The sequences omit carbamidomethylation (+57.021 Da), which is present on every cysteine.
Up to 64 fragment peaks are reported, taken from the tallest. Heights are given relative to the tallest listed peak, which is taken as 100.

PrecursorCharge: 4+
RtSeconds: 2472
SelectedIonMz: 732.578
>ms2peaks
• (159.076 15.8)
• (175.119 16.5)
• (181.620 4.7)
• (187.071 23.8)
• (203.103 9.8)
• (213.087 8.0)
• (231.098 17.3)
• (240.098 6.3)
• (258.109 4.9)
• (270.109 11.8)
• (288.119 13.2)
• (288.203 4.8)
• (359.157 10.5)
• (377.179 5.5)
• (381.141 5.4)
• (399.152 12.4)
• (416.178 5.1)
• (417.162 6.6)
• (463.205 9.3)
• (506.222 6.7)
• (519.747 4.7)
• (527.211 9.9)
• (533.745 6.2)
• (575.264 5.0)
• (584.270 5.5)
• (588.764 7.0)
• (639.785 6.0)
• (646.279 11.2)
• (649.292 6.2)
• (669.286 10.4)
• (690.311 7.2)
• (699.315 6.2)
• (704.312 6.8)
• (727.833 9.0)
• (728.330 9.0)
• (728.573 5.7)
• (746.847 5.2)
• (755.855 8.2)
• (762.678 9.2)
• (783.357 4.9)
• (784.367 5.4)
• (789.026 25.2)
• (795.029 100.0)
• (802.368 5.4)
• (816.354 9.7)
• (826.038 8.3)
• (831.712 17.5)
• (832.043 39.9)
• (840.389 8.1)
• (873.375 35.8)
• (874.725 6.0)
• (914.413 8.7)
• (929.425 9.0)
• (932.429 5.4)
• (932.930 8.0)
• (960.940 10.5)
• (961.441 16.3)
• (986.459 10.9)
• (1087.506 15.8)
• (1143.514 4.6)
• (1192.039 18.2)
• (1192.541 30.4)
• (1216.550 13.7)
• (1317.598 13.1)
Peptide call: GETEQPGGGGHGPSPQHTETLGFYESDR - secure, 99%
Elemental formula: C123H179N37O47 | Monoisotopic mass: 2926.2754 Da | Cleavages seen: 19 of 27 | Protein match: Transmembrane anterior posterior transformation 1 (Tapt1, A0A8C2QGI6) | Organism: Cricetulus griseus | Neutral mass: 2926.283 Da
Fragment ions: {"159.076": "a2", "175.119": "y1", "187.071": "b2", "203.103": "int ET-CO", "213.087": "int ET-H2O", "231.098": "int ET", "240.098": "int EQ-H2O", "258.109": "int EQ", "270.109": "b3-H2O", "288.119": "b3", "359.157": "int TEQ", "377.179": "y3", "399.152": "b4-H2O", "417.162": "b4", "463.205": "int PGGGGH", "506.222": "y4", "527.211": "b5-H2O", "669.286": "y5", "727.833": "y12++", "728.330": "y12++ iso1", "762.678": "y22+++", "795.029": "y23+++", "816.354": "y6", "840.389": "y14++", "873.375": "y7", "914.413": "y26+++", "932.429": "y16++", "932.930": "y16++ iso1", "960.940": "y17++", "961.441": "y17++ iso1", "986.459": "y8", "1087.506": "y9", "1143.514": "y22++", "1192.039": "y23++", "1192.541": "y23++ iso1", "1216.550": "y10", "1317.598": "y11"}

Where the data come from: Sample species: Cricetulus griseus. The sample: strain: CHO-K1GS (non-antibody producing); material: cell pellet; medium: CD FortiCHO with 4 mM L-glutamine; treatment: cycloheximide before harvest; dose: 100 µg/ml for 5 min; time: 96 h (exponential phase). Cleavage enzyme: trypsin. MS2 spectra: HCD, acquired on Orbitrap Eclipse.